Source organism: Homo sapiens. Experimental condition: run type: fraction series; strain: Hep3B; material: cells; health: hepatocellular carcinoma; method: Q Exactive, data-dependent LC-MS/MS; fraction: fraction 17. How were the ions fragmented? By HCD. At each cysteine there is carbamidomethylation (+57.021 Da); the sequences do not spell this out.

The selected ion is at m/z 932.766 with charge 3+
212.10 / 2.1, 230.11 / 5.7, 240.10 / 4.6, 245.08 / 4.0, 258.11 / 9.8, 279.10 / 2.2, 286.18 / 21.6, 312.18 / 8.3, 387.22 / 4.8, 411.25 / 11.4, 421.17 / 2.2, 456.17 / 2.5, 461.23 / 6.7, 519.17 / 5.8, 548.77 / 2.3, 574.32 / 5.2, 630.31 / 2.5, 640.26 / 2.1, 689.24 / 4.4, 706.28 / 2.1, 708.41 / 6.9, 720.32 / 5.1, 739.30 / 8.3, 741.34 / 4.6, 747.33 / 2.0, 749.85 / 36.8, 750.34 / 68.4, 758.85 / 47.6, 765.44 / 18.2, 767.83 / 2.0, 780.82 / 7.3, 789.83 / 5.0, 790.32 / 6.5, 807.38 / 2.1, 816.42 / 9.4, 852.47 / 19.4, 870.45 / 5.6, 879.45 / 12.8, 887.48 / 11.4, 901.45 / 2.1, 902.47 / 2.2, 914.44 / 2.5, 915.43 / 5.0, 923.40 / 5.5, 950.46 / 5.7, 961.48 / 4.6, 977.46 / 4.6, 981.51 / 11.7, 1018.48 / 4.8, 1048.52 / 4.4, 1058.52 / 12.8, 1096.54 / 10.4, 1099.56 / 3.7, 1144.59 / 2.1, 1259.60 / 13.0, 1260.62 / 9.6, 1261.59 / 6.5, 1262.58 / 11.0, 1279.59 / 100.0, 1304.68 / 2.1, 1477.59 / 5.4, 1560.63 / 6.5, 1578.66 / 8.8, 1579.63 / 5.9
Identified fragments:
y2: 312.18
y3: 411.25
y6: 708.41
y7: 765.44
y8: 852.47
y9: 981.51
y10: 1096.54
y10(2+): 548.77
y11: 1259.60
y11(2+): 630.31
y13(2+): 758.85
y13-H2O(2+): 749.85
y13-NH3(2+): 750.34
y16-NH3(2+): 914.44
internal-QE-CO: 230.11
internal-QE-H2O: 240.10
internal-DE: 245.08
internal-QE: 258.11
internal-YD: 279.10
internal-QEY: 421.17
Best match: [Carbamyl]-STFQQMWISKQEYDESGPSIVHR - probable
Mods: carbamylation on the N-terminus
Monoisotopic mass: 2795.2973 Da
Matched intensity: 45%
Bonds covered: 9 of 22
Stretches of unproven order: S1-K10, Q11-E12, P18-I20, H22-R23